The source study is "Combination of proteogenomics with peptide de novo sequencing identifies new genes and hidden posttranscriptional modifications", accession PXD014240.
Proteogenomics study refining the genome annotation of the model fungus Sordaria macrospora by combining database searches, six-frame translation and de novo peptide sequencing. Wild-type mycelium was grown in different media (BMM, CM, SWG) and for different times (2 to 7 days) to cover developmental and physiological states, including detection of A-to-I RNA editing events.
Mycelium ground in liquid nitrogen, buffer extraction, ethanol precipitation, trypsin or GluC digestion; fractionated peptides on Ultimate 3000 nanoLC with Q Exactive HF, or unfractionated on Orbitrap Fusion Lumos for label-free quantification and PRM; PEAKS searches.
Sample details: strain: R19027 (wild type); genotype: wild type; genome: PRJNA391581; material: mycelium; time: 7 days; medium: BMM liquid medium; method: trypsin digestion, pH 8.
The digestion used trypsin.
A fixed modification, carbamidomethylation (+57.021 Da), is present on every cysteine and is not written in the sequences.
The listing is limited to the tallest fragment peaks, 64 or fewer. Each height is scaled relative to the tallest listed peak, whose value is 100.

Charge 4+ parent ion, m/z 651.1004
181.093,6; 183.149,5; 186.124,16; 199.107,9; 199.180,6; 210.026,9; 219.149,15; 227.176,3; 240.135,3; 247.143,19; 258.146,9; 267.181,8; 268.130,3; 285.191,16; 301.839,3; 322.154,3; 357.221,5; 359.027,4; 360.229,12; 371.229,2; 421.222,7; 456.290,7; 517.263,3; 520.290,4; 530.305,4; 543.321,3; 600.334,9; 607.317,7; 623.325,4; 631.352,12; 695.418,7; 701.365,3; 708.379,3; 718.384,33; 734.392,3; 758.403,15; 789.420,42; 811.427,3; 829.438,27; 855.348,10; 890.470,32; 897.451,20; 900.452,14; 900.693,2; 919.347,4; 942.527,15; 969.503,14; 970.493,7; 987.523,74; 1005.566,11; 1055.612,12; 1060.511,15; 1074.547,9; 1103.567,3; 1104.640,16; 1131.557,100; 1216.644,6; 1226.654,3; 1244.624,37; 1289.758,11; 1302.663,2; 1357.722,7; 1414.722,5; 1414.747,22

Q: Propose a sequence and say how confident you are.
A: {"PTARPPNYYAILGLSPTASTNQIR": "99%"}

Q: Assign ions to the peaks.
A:
1131.557: b10
987.523: y9
789.420: y7
718.384: y6
890.470: y8
1414.747: b13
897.451: b8
1060.511: b9
969.503: y9-H2O
631.352: y5
258.146: int GLS
1074.547: y10
199.107: b2
1357.722: b12
970.493: y9-NH3
199.180: int IL-CO
530.305: y4
1103.567: a10
734.392: b7
240.135: int GLS-H2O
701.365: y6-NH3
227.176: int IL
371.229: int LGLS

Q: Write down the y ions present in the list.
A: y4, y5, y6, y7, y8, y9 and y10.

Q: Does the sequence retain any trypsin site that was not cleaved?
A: There are none.